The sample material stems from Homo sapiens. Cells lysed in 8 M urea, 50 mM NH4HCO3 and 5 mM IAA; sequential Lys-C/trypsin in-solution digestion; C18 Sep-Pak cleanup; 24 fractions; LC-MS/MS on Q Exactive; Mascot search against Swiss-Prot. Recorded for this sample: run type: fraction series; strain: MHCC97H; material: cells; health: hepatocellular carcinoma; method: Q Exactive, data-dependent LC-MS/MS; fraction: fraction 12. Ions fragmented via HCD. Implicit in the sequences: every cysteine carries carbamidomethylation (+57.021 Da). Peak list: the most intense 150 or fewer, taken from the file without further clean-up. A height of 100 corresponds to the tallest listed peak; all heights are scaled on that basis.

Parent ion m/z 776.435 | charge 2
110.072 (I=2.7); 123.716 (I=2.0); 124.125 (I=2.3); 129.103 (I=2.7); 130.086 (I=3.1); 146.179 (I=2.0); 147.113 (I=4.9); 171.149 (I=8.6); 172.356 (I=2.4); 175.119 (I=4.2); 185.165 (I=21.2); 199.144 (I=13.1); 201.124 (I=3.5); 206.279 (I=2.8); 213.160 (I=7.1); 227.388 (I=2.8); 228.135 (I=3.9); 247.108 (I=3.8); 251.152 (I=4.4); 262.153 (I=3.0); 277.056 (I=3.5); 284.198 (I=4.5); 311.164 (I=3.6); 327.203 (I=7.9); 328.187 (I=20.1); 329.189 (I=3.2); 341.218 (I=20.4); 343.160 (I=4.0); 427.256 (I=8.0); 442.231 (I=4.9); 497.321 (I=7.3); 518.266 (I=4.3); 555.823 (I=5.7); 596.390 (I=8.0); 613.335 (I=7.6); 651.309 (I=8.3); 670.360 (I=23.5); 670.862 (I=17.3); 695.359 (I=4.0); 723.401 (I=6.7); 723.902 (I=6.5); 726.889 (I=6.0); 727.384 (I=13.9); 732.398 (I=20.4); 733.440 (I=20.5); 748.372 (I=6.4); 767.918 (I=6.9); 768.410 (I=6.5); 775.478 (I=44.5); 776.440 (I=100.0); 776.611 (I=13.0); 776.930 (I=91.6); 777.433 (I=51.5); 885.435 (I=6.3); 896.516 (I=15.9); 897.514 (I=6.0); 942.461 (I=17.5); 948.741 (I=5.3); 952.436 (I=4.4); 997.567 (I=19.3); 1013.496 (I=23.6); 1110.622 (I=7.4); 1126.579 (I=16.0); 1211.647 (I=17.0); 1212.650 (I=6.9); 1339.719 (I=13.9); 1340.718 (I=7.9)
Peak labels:
immonium H: 110.07
y1-H2O: 129.10
y1-NH3: 130.09
y1: 147.11
a2: 185.17
b2: 213.16
int(IN): 228.14
b3: 327.20
y3: 341.22
int(IND): 343.16
b4: 442.23
y4: 497.32
y9^2+: 555.82
y5: 596.39
y10^2+: 613.34
y11^2+: 670.36
y11^2+ M+1: 670.86
y12^2+: 726.89
y6: 733.44
precursor-NH3^2+: 767.92
precursor^2+: 776.44
y7: 896.52
y7 M+1: 897.51
y8: 997.57
y9: 1110.62
b10: 1211.65
b10 M+1: 1212.65
y11: 1339.72
y11 M+1: 1340.72
Matches:
1. VINDLTYHVRPPK | near certain
PTMs: none; Calculated mass: 1550.8569 Da; Matched intensity: 46%; From protein: Calcium uniporter protein, mitochondrial (MCU, Q8NE86); Location: 152-164; Protein's organism: Homo sapiens; Measured neutral mass: 1550.855 Da; Order not shown by the fragments: none